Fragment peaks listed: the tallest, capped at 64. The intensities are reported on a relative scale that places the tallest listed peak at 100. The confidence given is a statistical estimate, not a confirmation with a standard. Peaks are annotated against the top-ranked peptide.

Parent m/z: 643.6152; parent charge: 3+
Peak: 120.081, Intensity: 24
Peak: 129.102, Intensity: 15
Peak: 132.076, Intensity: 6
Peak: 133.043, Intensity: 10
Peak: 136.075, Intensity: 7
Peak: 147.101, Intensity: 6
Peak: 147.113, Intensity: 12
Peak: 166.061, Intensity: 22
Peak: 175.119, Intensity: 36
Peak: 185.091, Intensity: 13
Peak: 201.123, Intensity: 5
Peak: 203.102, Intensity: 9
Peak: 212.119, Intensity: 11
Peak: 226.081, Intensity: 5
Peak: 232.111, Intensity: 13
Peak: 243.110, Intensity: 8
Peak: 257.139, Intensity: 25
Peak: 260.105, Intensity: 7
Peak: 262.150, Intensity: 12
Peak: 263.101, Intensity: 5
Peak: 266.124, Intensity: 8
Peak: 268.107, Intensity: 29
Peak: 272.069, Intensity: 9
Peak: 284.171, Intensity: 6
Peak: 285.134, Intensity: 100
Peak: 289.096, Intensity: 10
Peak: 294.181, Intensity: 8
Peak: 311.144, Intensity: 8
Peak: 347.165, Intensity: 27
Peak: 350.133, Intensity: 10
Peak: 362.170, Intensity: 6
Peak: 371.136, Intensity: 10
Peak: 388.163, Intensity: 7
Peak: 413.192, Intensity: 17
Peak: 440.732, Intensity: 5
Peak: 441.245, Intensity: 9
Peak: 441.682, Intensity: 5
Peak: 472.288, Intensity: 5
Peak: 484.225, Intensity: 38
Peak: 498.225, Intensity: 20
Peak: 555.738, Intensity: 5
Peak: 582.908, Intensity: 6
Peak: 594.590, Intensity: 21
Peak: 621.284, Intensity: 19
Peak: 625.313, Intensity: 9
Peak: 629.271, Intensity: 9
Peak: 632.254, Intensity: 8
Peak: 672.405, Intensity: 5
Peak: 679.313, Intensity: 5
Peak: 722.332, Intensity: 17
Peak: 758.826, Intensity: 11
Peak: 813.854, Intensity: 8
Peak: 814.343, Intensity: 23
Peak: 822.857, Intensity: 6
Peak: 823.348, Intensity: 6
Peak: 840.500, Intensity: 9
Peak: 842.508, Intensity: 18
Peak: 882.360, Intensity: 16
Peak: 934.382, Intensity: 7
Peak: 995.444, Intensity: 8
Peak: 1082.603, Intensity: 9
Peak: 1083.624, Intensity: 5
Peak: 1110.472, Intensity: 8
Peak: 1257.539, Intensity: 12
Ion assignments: 175.12 (y1) | 347.17 (y3) | 484.23 (y4) | 621.28 (y5) | 311.14 (y5(2+)) | 722.33 (y6) | 882.36 (y7) | 441.68 (y7(2+)) | 995.44 (y8) | 498.23 (y8(2+)) | 1110.47 (y9) | 555.74 (y9(2+)) | 1257.54 (y10) | 629.27 (y10(2+)) | 758.83 (y12(2+)) | 822.86 (y13(2+)) | 594.59 (y14(3+)) | 285.13 (b2) | 413.19 (b3) | 934.38 (b7) | 814.34 (y13-NH3(2+)) | 257.14 (a2) | 232.11 (int(C[Carbamidomethyl]V-CO)) | 260.11 (int(C[Carbamidomethyl]V)) | 263.10 (int(FD)) | 266.12 (int(HQ)) | 289.10 (int(QC[Carbamidomethyl])) | 362.17 (int(VFD)) | 388.16 (int(QC[Carbamidomethyl]V)) | 120.08 (immonium F) | 133.04 (immonium C(cam))
Match: FHQC[Carbamidomethyl]VFDLC[Carbamidomethyl]THHGDR
ID confidence: almost certain
Formula: C82H117N27O24S2; Precursor error: +1.6 ppm; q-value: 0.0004; Measured neutral mass: 1927.824 Da; Cleavage: one end was not made by the enzyme; Order not shown by the fragments: C4-V5, G13-D14

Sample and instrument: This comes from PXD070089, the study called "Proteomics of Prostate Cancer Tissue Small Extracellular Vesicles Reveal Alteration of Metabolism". Derived from Mus musculus. Conditions of this sample: material: prostate tissue small extracellular vesicles; extract: ultracentrifugation with iodixanol density cushion. enzyme=trypsin. Setup: Q Exactive HF, HCD.